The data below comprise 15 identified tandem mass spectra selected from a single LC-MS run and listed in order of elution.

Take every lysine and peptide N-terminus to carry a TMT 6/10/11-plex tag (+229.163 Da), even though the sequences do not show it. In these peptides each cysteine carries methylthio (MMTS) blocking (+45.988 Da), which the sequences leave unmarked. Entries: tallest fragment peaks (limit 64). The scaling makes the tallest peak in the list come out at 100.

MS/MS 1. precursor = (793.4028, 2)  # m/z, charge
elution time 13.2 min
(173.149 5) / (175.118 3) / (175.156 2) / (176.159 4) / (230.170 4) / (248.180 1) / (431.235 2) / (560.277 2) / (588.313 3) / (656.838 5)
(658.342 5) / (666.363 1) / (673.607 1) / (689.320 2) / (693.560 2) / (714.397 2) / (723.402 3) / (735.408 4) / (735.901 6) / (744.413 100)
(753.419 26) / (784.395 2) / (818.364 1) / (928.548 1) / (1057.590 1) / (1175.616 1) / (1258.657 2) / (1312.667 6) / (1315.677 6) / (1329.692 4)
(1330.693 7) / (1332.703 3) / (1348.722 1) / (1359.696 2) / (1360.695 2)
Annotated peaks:
mz,ion
175.118,y1
431.235,y3
560.277,y4
689.320,y5
818.364,y6
1175.616,y7
588.313,y7(2+)
928.548,b4-H3PO4
1057.590,b5-H3PO4
744.413,prec-H3PO4(2+)
784.395,prec-H2O(2+)
230.170,intact tag
Best hit: T(ph)KEEEQQR
Probability correct: 0.99

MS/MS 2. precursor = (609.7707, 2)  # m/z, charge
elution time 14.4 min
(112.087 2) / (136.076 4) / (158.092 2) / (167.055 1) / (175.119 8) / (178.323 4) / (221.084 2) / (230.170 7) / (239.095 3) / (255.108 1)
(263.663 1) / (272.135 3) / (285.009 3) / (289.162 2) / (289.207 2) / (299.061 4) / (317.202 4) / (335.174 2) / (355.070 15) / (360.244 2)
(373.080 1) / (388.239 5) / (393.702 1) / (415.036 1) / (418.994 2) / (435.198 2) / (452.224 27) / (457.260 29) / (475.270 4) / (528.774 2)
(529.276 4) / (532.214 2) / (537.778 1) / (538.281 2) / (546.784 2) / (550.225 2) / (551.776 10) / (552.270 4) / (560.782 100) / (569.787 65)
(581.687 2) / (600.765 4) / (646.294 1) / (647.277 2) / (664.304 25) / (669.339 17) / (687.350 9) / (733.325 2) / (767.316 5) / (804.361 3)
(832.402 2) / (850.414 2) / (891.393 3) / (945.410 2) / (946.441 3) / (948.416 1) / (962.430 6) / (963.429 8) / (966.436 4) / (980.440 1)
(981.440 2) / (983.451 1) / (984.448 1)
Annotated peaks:
mz,ion
175.119,y1
289.162,y2
452.224,y3
664.304,y5
317.202,b1
388.239,b2
767.316,b5
158.092,y1-NH3
272.135,y2-NH3
435.198,y3-NH3
550.225,y4-NH3
646.294,y5-H2O
647.277,y5-NH3
733.325,y6-H3PO4
804.361,y7-H3PO4
457.260,b3-H3PO4
669.339,b5-H3PO4
832.402,b6-H3PO4
946.441,b7-H3PO4
289.207,a1
360.244,a2
560.782,prec-H3PO4(2+)
600.765,prec-H2O(2+)
112.087,Imm-R-NH3
136.076,Imm-Y
230.170,intact tag
Best hit: SAS(ph)PDYNR
Probability correct: 0.99

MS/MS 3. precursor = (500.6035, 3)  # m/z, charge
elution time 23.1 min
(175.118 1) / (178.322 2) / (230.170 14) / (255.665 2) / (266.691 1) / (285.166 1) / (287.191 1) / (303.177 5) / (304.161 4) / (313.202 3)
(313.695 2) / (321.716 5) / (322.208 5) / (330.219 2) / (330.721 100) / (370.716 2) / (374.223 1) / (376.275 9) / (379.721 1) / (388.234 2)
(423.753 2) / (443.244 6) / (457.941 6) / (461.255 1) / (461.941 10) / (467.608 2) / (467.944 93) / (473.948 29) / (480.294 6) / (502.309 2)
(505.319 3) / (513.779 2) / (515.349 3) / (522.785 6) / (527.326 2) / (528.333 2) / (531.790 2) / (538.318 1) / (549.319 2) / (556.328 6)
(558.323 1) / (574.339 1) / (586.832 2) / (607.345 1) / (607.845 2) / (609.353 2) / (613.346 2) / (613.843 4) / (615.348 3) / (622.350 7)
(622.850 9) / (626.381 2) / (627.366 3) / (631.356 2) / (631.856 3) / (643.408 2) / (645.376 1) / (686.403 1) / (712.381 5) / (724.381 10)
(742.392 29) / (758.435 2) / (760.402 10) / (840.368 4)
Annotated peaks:
mz,ion
376.275,y1
266.691,y2(2+)
330.721,y3(2+)
388.234,y4(2+)
423.753,y5(2+)
480.294,y6(2+)
287.191,b1
374.223,b2
840.368,b6
515.349,y2-NH3
643.408,y3-NH3
322.208,y3-NH3(2+)
758.435,y4-NH3
379.721,y4-NH3(2+)
558.323,y8-H3PO4(2+)
443.244,b3-H3PO4
556.328,b4-H3PO4
627.366,b5-H3PO4
742.392,b6-H3PO4
513.779,b8-H3PO4(2+)
467.944,prec-H3PO4(3+)
285.166,internal-QR
230.170,intact tag
Best hit: GSS(ph)LADQRK
Probability correct: 0.95

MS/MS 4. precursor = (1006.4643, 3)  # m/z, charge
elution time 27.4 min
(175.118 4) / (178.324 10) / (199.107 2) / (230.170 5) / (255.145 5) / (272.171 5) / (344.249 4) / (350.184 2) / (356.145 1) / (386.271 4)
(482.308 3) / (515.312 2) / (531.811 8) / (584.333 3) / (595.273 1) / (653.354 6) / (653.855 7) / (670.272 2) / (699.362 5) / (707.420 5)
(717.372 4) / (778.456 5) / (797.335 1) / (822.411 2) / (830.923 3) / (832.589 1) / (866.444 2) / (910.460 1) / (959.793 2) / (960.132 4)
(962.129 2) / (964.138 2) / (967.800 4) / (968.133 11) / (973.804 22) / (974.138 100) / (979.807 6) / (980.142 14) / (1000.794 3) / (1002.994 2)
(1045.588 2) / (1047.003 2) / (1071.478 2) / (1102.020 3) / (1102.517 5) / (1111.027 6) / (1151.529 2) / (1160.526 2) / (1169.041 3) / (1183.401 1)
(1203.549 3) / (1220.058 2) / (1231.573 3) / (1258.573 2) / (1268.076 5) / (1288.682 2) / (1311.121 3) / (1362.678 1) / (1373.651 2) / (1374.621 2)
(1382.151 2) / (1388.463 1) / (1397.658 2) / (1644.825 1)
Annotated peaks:
mz,ion
175.118,y1
272.171,y2
482.308,y4
707.420,y6
778.456,y7
531.811,y10(2+)
653.354,y13(2+)
830.923,y16(2+)
866.444,y17(2+)
1002.994,y20(2+)
1111.027,y22(2+)
386.271,b1
515.312,b2
797.335,b4
255.145,y2-NH3
1045.588,y10-NH3
1288.682,y13-NH3
822.411,y16-NH3(2+)
1102.020,y22-H2O(2+)
1102.517,y22-NH3(2+)
584.333,b3-H3PO4
699.362,b4-H3PO4
350.184,b4-H3PO4(2+)
670.272,b10-H2O(2+)
1071.478,b19-H3PO4(2+)
1268.076,b23-H3PO4(2+)
973.804,prec-H3PO4(3+)
1000.794,prec-NH3(3+)
356.145,internal-PEE
230.170,intact tag
653.855,y13(2+) isotope
Best hit: RES(ph)DESGESAPEEGGEGARAPQPIPR
Probability correct: 0.90
Competing matches: RESDES(ph)GESAPEEGGEGARAPQPIPR (0.05)
The site of the modification is ambiguous.

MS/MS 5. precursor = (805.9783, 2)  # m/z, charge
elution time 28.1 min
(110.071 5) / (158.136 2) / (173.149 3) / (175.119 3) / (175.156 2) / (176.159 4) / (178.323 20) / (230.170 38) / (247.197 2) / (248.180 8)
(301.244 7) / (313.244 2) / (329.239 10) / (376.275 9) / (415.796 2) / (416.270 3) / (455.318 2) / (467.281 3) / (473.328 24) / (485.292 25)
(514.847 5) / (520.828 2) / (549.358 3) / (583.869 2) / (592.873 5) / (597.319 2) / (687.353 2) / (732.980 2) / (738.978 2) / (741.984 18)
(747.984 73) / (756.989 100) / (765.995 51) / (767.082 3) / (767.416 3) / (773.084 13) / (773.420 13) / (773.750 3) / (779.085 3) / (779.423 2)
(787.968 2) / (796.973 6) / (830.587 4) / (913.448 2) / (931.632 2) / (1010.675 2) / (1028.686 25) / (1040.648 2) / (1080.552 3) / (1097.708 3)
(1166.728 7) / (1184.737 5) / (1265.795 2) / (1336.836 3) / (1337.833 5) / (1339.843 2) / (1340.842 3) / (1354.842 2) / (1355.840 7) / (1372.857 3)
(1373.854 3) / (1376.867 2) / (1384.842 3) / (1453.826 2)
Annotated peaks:
mz,ion
376.275,y1
473.328,y2
830.587,y3
931.632,y4
1028.686,y5
514.847,y5(2+)
329.239,b1
416.270,b2
455.318,y2-H2O
1010.675,y5-H2O
1097.708,y6-H3PO4
549.358,y6-H3PO4(2+)
1184.737,y7-H3PO4
592.873,y7-H3PO4(2+)
485.292,b3-H3PO4
1040.648,b6-H3PO4
520.828,b6-H3PO4(2+)
301.244,a1
756.989,prec-H3PO4(2+)
796.973,prec-H2O(2+)
230.170,intact tag
Best hit: VSS(ph)PTKPK
Probability correct: 0.99

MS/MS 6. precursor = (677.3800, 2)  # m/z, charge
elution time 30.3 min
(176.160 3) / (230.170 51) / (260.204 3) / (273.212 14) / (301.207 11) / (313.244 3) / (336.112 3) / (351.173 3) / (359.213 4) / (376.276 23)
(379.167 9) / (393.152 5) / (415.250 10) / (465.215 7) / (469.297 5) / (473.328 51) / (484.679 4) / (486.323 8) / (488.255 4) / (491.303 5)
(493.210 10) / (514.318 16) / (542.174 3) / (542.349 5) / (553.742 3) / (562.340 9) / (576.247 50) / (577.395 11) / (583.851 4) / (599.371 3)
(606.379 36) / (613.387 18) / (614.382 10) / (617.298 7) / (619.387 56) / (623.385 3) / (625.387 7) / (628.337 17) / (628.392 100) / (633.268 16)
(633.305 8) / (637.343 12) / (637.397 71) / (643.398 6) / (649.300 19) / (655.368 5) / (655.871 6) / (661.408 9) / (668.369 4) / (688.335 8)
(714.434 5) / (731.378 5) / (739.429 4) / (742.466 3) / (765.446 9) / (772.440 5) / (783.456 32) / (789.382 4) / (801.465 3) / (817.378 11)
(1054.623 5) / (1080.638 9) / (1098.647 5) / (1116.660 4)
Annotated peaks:
mz,ion
376.276,y1
473.328,y2
301.207,b1
415.250,b2
514.318,b3
613.387,b4
714.434,b5
542.349,y3-H3PO4
643.398,y4-H3PO4
742.466,y5-H3PO4
783.456,b6-H3PO4
273.212,a1
486.323,a3
628.392,prec-H3PO4(2+)
668.369,prec-H2O(2+)
230.170,intact tag
Best hit: ANVVTS(ph)PK
Probability correct: 0.99

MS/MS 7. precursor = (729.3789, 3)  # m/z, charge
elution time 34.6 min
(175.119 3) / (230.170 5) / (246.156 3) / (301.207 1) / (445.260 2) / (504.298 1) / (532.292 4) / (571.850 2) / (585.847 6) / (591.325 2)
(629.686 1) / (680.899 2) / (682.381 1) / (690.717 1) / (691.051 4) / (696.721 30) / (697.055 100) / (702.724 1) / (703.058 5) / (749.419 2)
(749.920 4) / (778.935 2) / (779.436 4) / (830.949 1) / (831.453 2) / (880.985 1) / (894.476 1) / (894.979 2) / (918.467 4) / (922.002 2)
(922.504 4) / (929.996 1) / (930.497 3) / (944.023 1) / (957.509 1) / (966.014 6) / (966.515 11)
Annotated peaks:
mz,ion
175.119,y1
246.156,y2
301.207,b1
445.260,b3
532.292,b4
585.847,b8(2+)
749.419,b11(2+)
830.949,b12(2+)
591.325,y5-H3PO4
918.467,y8-H3PO4
778.935,y12-H3PO4(2+)
894.476,y15-H3PO4(2+)
922.002,b14-H3PO4(2+)
504.298,a4
696.721,prec-H3PO4(3+)
230.170,intact tag
749.920,b11(2+) isotope
831.453,b12(2+) isotope
894.979,y15-H3PO4(2+) isotope
922.504,b14-H3PO4(2+) isotope
Best hit: AGSSPPSKPTEYVT(ph)AR
Probability correct: 0.98

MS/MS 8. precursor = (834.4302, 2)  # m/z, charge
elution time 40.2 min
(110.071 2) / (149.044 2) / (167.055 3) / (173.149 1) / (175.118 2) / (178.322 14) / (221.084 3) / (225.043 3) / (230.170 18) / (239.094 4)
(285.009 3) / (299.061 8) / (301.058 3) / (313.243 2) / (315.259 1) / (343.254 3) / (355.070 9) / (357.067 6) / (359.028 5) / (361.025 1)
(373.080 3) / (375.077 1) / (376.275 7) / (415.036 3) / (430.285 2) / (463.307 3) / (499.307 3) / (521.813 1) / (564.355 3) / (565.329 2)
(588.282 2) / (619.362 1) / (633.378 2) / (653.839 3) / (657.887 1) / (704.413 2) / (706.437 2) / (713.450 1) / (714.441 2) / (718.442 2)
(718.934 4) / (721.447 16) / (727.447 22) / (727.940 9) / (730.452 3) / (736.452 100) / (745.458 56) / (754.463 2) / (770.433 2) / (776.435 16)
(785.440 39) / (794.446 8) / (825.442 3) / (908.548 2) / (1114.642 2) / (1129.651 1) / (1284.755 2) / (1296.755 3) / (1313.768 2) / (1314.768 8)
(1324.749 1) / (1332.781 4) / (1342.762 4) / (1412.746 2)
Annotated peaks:
mz,ion
376.275,y1
463.307,y2
564.355,y3
343.254,b1
430.285,b2
633.378,y4-H3PO4
704.413,y5-H3PO4
499.307,b3-H3PO4
315.259,a1
785.440,prec-H3PO4(2+)
230.170,intact tag
Best hit: LSS(ph)LRAS(ph)TSK
Probability correct: 0.85

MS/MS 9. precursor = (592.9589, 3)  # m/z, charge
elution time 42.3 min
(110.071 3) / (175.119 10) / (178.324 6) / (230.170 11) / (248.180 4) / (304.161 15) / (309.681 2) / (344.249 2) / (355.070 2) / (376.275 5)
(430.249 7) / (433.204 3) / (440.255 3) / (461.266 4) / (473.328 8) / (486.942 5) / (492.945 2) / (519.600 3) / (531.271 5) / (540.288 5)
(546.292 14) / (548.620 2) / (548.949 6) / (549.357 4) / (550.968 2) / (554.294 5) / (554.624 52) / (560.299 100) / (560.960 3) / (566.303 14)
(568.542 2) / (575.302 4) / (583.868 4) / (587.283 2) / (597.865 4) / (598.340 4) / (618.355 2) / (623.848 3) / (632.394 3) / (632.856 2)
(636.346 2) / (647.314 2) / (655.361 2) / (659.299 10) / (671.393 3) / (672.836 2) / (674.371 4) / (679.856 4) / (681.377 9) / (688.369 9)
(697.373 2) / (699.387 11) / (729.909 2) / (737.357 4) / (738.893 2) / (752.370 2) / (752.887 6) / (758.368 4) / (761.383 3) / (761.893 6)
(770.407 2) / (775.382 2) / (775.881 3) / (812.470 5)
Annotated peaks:
mz,ion
175.119,y1
304.161,y2
433.204,y3
659.299,y5
758.368,y6
531.271,y8(2+)
672.836,b8(2+)
737.357,b9(2+)
647.314,y10-H3PO4(2+)
618.355,b3-H3PO4
309.681,b3-H3PO4(2+)
461.266,b5-H3PO4(2+)
623.848,b8-H3PO4(2+)
688.369,b9-H3PO4(2+)
752.887,b10-H3PO4(2+)
560.299,prec-H3PO4(3+)
587.283,prec-NH3(3+)
230.170,intact tag
Best hit: RYS(ph)FRVPEEER
Probability correct: 0.99

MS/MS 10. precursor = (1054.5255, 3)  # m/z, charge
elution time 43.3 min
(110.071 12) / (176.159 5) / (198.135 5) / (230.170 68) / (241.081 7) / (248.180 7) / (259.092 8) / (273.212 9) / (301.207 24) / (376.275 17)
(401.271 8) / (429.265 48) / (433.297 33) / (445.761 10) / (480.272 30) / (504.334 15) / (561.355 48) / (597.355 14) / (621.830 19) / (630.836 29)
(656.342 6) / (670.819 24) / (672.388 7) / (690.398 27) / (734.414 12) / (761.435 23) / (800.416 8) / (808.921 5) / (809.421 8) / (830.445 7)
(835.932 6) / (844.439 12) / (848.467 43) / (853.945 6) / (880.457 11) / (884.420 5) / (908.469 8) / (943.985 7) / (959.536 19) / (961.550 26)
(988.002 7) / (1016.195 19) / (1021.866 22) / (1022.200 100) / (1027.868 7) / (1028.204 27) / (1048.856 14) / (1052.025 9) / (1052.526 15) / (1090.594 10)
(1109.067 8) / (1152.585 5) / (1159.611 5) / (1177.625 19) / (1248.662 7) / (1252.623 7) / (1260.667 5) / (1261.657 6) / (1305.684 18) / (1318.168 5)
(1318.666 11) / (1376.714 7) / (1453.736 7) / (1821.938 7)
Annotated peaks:
mz,ion
376.275,y1
433.297,y2
504.334,y3
561.355,y4
690.398,y5
761.435,y6
848.467,y7
961.550,y8
1090.594,y9
1177.625,y10
1248.662,y11
1305.684,y12
1376.714,y13
1821.938,y18
301.207,b1
429.265,b2
597.355,b4
734.414,b5
445.761,b6(2+)
670.819,b10(2+)
672.388,y5-H2O
1159.611,y10-H2O
1318.168,y26-H3PO4(2+)
959.536,b7-H3PO4
480.272,b7-H3PO4(2+)
621.830,b10-H3PO4(2+)
808.921,b14-H3PO4(2+)
844.439,b15-H3PO4(2+)
884.420,b15-H2O(2+)
908.469,b17-H3PO4(2+)
943.985,b18-H3PO4(2+)
1052.025,b20-H3PO4(2+)
273.212,a1
401.271,a2
1021.866,prec-H3PO4(3+)
1048.856,prec-NH3(3+)
110.071,Imm-H
230.170,intact tag
809.421,b14-H3PO4(2+) isotope
1052.526,b20-H3PO4(2+) isotope
1318.666,y26-H3PO4(2+) isotope
Best hit: AQPAHRS(ph)PADSLSSAAGASELSAEGAGK
Probability correct: 0.98

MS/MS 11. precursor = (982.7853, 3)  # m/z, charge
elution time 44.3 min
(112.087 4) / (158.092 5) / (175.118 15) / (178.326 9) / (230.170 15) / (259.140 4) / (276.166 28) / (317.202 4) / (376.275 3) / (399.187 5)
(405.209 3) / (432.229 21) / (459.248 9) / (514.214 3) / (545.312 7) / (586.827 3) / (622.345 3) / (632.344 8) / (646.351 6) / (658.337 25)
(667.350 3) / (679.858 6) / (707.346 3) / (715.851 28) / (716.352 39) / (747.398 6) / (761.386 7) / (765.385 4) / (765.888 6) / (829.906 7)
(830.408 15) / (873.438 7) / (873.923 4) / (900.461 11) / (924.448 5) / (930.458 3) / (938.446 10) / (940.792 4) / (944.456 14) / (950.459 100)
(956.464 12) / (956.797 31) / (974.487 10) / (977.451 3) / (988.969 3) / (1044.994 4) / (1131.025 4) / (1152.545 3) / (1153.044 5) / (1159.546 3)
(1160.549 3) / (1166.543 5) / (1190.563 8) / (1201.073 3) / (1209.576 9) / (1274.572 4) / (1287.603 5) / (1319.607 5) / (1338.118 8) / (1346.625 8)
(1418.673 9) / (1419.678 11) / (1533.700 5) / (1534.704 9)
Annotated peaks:
mz,ion
175.118,y1
276.166,y2
405.209,y3
646.351,y6
747.398,y7
317.202,b1
432.229,b2
545.312,b3
632.344,b4
761.386,b5
459.248,b6(2+)
658.337,b10(2+)
715.851,b11(2+)
765.385,b12(2+)
829.906,b13(2+)
158.092,y1-NH3
259.140,y2-NH3
974.487,y10-H3PO4
1190.563,y12-H3PO4
1319.607,y13-H3PO4
1418.673,y14-H3PO4
1533.700,y15-H3PO4
900.461,b6-NH3
399.187,internal-PSVD
514.214,internal-PSVDD
112.087,Imm-R-NH3
230.170,intact tag
716.352,b11(2+) isotope
765.888,b12(2+) isotope
1419.678,y14-H3PO4 isotope
1534.704,y15-H3PO4 isotope
Best hit: SDISERPSVDDVESETGS(ph)TGALETR
Probability correct: 0.85
Competing matches: SDISERPSVDDVESET(ph)GSTGALETR (0.10)
The site of the modification is ambiguous.

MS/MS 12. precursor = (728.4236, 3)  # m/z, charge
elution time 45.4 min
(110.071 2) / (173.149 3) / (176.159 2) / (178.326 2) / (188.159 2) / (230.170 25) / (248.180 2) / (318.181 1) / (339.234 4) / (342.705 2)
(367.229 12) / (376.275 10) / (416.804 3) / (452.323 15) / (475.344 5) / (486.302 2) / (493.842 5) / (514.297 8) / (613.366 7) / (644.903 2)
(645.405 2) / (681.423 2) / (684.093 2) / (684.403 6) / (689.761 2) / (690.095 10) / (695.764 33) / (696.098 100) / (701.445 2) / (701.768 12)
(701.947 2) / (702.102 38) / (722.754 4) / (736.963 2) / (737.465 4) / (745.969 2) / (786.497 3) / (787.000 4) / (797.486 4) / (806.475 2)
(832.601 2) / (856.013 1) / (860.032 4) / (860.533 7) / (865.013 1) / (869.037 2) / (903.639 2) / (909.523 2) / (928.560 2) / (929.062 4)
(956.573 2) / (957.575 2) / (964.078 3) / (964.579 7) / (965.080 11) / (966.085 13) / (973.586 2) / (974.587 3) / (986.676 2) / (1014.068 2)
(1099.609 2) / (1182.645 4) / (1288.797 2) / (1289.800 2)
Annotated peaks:
mz,ion
376.275,y1
475.344,y2
832.601,y3
416.804,y3(2+)
903.639,y4
452.323,y4(2+)
367.229,b1
514.297,b2
613.366,b3
684.403,b4
342.705,b4(2+)
797.486,b5
1099.609,b8
986.676,y5-H3PO4
493.842,y5-H3PO4(2+)
1288.797,y8-H3PO4
644.903,y8-H3PO4(2+)
701.445,y9-H3PO4(2+)
736.963,y10-H3PO4(2+)
786.497,y11-H3PO4(2+)
860.032,y12-H3PO4(2+)
1182.645,b9-H3PO4
339.234,a1
486.302,a2
695.764,prec-H3PO4(3+)
722.754,prec-NH3(3+)
318.181,internal-FVA
110.071,Imm-H
230.170,intact tag
645.405,y8-H3PO4(2+) isotope
701.947,y9-H3PO4(2+) isotope
737.465,y10-H3PO4(2+) isotope
787.000,y11-H3PO4(2+) isotope
860.533,y12-H3PO4(2+) isotope
1289.800,y8-H3PO4 isotope
Best hit: HFVALSTNT(ph)AKVK
Probability correct: 0.95

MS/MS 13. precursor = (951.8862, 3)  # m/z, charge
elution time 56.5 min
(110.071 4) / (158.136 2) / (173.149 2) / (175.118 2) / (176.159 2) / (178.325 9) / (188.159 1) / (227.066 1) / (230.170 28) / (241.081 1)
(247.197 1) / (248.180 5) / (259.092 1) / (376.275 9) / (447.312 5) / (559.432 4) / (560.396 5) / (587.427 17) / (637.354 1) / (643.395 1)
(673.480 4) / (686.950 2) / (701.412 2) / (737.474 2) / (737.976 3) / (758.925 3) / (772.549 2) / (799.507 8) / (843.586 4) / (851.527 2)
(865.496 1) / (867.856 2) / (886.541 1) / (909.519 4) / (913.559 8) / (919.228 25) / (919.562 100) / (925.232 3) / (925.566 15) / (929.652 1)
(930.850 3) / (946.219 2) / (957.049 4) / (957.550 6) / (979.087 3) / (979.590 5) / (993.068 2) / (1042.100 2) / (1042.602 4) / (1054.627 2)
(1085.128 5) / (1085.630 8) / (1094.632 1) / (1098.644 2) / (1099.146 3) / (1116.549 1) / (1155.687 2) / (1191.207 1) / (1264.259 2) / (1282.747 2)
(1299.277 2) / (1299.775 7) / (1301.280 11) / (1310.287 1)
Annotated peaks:
mz,ion
376.275,y1
447.312,y2
560.396,y3
673.480,y4
772.549,y5
843.586,y6
686.950,y9(2+)
737.474,y10(2+)
851.527,y12(2+)
587.427,b1
799.507,b3
886.541,b4
979.087,y15-H3PO4(2+)
1085.128,y17-H3PO4(2+)
1054.627,b6-H3PO4
1282.747,b8-H3PO4
957.049,b12-H3PO4(2+)
1042.100,b14-H3PO4(2+)
1098.644,b15-H3PO4(2+)
559.432,a1
919.228,prec-H3PO4(3+)
946.219,prec-NH3(3+)
643.395,internal-KDAV
230.170,intact tag
737.976,y10(2+) isotope
957.550,b12-H3PO4(2+) isotope
979.590,y15-H3PO4(2+) isotope
1042.602,b14-H3PO4(2+) isotope
1085.630,y17-H3PO4(2+) isotope
1099.146,b15-H3PO4(2+) isotope
Best hit: KPDSVS(ph)VETGKDAVILAK
Probability correct: 0.90
Competing matches: KPDS(ph)VSVETGKDAVILAK (0.05)
The site of the modification is ambiguous.

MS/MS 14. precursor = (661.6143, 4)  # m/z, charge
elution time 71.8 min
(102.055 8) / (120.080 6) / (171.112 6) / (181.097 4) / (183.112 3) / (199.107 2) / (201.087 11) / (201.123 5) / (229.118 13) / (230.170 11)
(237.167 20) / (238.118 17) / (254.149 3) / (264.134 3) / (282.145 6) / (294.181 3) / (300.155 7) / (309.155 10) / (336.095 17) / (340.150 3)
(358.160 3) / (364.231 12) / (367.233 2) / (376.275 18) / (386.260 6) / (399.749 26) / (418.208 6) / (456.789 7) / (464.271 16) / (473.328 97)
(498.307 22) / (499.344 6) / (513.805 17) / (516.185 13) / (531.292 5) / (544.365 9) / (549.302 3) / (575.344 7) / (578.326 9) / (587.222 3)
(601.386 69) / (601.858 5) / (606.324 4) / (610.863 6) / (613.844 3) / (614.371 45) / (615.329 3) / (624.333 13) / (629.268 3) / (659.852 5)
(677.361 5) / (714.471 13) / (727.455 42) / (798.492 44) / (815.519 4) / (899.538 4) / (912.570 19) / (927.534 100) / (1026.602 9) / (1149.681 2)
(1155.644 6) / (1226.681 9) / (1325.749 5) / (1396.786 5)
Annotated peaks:
mz,ion
376.275,y1
473.328,y2
237.167,y2(2+)
544.365,y3
601.386,y4
714.471,y5
815.519,y6
912.570,y7
456.789,y7(2+)
624.333,y10(2+)
659.852,y11(2+)
386.260,b2
499.344,b3
614.371,b4
727.455,b5
798.492,b6
927.534,b7
1026.602,b8
1155.644,b9
1226.681,b10
1325.749,b11
1396.786,b12
399.749,y6-NH3(2+)
498.307,y8-H3PO4(2+)
1149.681,y10-H3PO4
575.344,y10-H3PO4(2+)
615.329,y10-H2O(2+)
610.863,y11-H3PO4(2+)
899.538,a7
171.112,internal-AV
181.097,internal-PT-H2O
199.107,internal-PT
201.087,internal-AE
201.123,internal-ID-CO
229.118,internal-ID
300.155,internal-DLA
336.095,internal-PGT(ph)
340.150,internal-EVE-H2O
358.160,internal-EVE
102.055,Imm-E
230.170,intact tag
Best hit: GVIDLAEVEAVAPGT(ph)PTIGAPK
Probability correct: 0.99

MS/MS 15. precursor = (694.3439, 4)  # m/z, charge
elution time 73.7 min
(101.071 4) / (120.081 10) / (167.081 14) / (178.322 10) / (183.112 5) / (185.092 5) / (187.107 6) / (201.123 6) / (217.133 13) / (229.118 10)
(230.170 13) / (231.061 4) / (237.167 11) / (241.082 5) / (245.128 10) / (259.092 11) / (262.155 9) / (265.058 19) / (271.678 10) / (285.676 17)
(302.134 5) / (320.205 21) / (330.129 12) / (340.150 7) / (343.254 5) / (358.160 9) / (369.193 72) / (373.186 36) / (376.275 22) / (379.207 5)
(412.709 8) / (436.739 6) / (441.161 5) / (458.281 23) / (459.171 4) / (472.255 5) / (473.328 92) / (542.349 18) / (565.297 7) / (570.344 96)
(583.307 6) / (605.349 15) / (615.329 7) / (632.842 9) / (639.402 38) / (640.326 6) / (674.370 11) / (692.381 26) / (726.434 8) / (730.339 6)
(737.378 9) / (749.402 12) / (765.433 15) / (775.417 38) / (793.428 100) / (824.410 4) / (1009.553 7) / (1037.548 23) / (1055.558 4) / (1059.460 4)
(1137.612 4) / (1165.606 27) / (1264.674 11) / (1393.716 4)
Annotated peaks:
mz,ion
376.275,y1
473.328,y2
237.167,y2(2+)
640.326,y3
737.378,y4
369.193,y4(2+)
824.410,y5
412.709,y5(2+)
343.254,b1
458.281,b2
605.349,b3
692.381,b4
793.428,b5
1037.548,b7
1165.606,b8
1264.674,b9
1393.716,b10
542.349,y3-H3PO4
271.678,y3-H3PO4(2+)
639.402,y4-H3PO4
320.205,y4-H3PO4(2+)
726.434,y5-H3PO4
1055.558,y8-H3PO4
674.370,b4-H2O
775.417,b5-H2O
765.433,a5
1009.553,a7
1137.612,a8
167.081,internal-SP-H2O
185.092,internal-SP
187.107,internal-VS
201.123,internal-VE-CO
217.133,internal-PF-CO
229.118,internal-VE
231.061,internal-DD
241.082,internal-EE-H2O
245.128,internal-PF
259.092,internal-EE
265.058,internal-PS(ph)
302.134,internal-DVS
330.129,internal-VDD
340.150,internal-VEE-H2O
358.160,internal-VEE
373.186,internal-PFQ
459.171,internal-EVDD
472.255,internal-PFQV
730.339,internal-PFQVEE
101.071,Imm-Q
120.081,Imm-F
230.170,intact tag
Best hit: IDFSTPFQVEEVDDVSPS(ph)PK
Probability correct: 0.99

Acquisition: This one is from Mus musculus. Experimental condition: strain: C57BL/6J; material: quadriceps muscle; extract: TiO2 phosphopeptide enrichment (acetyl-lysine flow-through); sex: female; mixed groups: young, aged, aged + Corylin, pooled reference. Enzymatic digestion was performed using trypsin. Source instrument: Orbitrap Fusion Lumos.